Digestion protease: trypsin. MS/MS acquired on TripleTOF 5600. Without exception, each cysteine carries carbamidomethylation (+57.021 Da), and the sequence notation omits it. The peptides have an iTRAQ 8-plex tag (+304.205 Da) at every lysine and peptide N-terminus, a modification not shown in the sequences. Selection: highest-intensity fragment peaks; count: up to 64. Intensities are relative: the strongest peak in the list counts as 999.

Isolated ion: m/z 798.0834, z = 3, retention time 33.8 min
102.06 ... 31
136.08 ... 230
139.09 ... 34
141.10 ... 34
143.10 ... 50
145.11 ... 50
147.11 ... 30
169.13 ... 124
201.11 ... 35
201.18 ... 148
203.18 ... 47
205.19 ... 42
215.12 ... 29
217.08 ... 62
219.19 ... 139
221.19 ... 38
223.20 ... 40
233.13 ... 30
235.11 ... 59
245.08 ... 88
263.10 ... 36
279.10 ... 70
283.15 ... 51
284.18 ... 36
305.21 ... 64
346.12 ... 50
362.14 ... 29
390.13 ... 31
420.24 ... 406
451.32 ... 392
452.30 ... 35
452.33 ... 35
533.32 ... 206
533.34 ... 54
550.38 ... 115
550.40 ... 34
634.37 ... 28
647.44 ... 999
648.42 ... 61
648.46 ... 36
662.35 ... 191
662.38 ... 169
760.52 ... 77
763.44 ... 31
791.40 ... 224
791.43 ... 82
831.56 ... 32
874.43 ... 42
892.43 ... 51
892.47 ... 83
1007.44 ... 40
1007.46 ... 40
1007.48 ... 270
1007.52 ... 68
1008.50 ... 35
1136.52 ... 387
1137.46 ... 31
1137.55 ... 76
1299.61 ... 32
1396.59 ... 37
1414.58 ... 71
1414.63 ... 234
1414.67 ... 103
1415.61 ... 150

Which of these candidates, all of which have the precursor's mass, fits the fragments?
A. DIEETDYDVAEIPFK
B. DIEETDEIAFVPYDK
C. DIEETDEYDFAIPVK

(C)
In terms of matched b and y ions, the counts are 7 for A, 8 for B and 13 for C.

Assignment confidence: 99%
Peak assignments:
- imm. E, 102.06
- imm. Y, 136.08
- int TD, 217.08
- int DF-CO, 235.11
- int DF, 263.10
- int YD, 279.10
- cleaved tag, 305.21
- int ETD, 346.12
- b1, 420.24
- y1, 451.32
- b2, 533.32
- y2, 550.38
- a3, 634.37
- y3, 647.44
- b3, 662.38
- y4, 760.52
- b4, 791.40
- y5, 831.56
- b5-H2O, 874.43
- b5, 892.47
- b6, 1007.48
- b7, 1136.52
- b8, 1299.61
- b9-H2O, 1396.59
- b9, 1414.63